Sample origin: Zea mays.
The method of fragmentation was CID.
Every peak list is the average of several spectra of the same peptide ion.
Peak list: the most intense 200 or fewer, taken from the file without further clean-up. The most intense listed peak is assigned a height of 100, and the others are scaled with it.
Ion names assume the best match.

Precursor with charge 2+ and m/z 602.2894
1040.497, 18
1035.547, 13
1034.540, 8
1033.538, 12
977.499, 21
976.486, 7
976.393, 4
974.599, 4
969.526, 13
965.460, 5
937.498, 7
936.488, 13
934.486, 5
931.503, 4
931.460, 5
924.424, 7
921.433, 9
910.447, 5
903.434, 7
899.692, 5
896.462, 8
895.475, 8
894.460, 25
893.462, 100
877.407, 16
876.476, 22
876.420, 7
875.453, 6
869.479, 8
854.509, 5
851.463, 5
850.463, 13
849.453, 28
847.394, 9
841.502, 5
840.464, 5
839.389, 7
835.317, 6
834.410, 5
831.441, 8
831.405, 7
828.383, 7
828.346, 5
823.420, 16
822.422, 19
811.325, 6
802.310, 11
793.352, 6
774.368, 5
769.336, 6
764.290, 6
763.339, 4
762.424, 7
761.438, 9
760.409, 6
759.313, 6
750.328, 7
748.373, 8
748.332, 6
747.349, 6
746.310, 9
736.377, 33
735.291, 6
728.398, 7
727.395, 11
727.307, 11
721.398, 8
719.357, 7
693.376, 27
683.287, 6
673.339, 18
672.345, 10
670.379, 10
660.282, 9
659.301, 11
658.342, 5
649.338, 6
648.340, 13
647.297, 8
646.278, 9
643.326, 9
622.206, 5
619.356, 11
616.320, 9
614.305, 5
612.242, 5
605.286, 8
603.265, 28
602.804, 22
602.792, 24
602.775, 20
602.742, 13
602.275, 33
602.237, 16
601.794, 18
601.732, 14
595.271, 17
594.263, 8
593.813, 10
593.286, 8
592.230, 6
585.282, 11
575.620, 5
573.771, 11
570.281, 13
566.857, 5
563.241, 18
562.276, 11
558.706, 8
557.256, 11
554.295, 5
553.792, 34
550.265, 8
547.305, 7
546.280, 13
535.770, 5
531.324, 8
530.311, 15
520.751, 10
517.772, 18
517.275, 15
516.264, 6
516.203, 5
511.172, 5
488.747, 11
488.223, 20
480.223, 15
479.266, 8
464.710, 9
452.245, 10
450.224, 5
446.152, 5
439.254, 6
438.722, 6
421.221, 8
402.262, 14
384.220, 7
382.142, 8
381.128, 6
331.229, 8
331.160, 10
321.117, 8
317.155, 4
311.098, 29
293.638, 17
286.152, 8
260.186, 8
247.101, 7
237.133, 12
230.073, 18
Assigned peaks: 331.229 (y3 +LAK); 402.262 (y4 +A); 530.311 (y5 +Q); 693.376 (y6 +Y); 822.422 (y7 +E); 893.462 (y8 +A); 1040.497 (y9 +M(+15.99)); 520.751 (y9 2+); 311.098 (b2 +YM(+15.99)); 382.142 (b3 +A); 511.172 (b4 +E); 802.310 (b6 +YQ); 875.453 (y8-H2O); 876.420 (y8-NH3); 438.722 (y8-NH3 2+); 976.486 (y9-CH4SO); 488.747 (y9-CH4SO 2+); 247.101 (b2-CH4SO); 570.281 (p-CH4SO 2+); 593.286 (p-H2O 2+); 602.275 (p 2+); 384.220 (int. QALA); 531.324 (y5 isotope); 602.775 (p 2+ isotope); 823.420 (y7 isotope); 894.460 (y8 isotope); 895.475 (y8 2nd isotope)
Proposed peptide: YM(+15.99)AEYQALAK
Certainty: 99%
Other possibilities: n/a
Formula: C54H82N12O17S; Explained intensity: 27%; Backbone bonds with an ion: 7 of 9; Residues whose order the peaks leave open: L8-K10